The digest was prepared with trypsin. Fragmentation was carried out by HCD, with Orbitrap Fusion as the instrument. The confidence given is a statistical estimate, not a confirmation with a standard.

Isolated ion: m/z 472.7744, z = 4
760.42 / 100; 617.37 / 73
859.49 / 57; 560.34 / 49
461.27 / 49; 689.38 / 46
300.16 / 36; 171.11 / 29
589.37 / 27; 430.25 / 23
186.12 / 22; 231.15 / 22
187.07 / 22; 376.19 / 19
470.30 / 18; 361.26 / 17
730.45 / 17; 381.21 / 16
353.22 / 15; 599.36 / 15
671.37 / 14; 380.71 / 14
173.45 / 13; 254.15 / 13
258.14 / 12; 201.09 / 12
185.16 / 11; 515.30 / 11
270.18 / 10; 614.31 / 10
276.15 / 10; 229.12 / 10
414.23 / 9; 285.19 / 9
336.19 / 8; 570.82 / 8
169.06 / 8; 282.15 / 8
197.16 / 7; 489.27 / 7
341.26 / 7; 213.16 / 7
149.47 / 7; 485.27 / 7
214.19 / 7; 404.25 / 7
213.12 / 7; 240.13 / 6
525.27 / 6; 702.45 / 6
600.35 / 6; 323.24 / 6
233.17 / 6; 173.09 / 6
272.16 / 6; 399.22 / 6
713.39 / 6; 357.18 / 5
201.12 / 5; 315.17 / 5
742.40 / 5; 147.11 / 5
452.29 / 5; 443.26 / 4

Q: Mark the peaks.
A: y1 (147.11) | y2 (276.15) | y3 (404.25) | y4 (461.27) | y5 (560.34) | y6 (689.38) | y7 (760.42) | y7(2+) (380.71) | b3 (341.26) | b4 (470.30) | b5 (617.37) | b6 (730.45) | b7 (859.49) | b7(2+) (430.25) | b9(2+) (515.30) | b11(2+) (600.35) | y2-H2O (258.14) | y4-H2O (443.26) | y5-NH3(2+) (272.16) | y6-H2O (671.37) | y6-H2O(2+) (336.19) | y7-H2O (742.40) | y11-H2O(2+) (570.82) | b3-H2O (323.24) | b4-H2O (452.29) | b5-H2O (599.36) | a2 (214.19) | a5 (589.37) | a6 (702.45) | int EG-H2O (169.06) | int GI (171.11) | int AE-CO (173.09) | int IV-CO (185.16) | int GK (186.12) | int EG (187.07) | int AE (201.09) | int VE-CO (201.12) | int IV (213.16) | int VE (229.12) | int GIV (270.18) | int IEG-H2O (282.15) | int VGK (285.19) | int IEG (300.16) | int GKE (315.17) | int AEVG (357.18) | int VEF (376.19) | int EGIV (399.22) | int EVGK (414.23)

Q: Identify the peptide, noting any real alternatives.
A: KIVEFIEGIVAEVGKEK
Probability: 0.99

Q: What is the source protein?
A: Polyribonucleotide nucleotidyltransferase (pnp, Q18BI4), residues 214 to 230.

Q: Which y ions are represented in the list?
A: y1, y2, y3, y4, y5, y6 and y7.

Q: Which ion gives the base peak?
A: m/z 760.42 corresponds to y7, i.e. the last 7 residues (AEVGKEK), charge 1+.